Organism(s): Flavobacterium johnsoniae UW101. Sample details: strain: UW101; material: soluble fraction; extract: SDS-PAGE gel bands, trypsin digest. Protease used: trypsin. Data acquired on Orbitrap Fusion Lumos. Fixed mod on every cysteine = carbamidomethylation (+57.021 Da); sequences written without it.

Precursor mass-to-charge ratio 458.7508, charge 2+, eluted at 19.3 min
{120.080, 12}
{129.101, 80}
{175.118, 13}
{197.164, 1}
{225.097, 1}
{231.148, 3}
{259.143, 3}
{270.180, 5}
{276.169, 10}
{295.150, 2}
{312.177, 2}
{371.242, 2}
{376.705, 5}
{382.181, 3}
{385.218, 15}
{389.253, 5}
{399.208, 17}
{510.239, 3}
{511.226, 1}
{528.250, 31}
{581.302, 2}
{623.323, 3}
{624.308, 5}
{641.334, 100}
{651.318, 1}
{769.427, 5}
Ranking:
1. FKLESHR (very high, 99%)
Mods: none
Chemical formula: C41H65N13O11
Precursor error: -6.1 ppm
Organism: Flavobacterium johnsoniae
Residues the ladder does not order: none
Fragment matches: 120.080 is imm(F), 175.118 is y1, 225.097 is internal SH, 259.143 is b2-NH3, 276.169 is b2, 295.150 is y2-NH3, 312.177 is y2, 371.242 is b3-H2O, 376.705 is y6-NH3(2+), 382.181 is y3-NH3, 385.218 is y6(2+), 389.253 is b3, 399.208 is y3, 510.239 is y4-H2O, 511.226 is y4-NH3, 528.250 is y4, 623.323 is y5-H2O, 624.308 is y5-NH3, 641.334 is y5, 769.427 is y6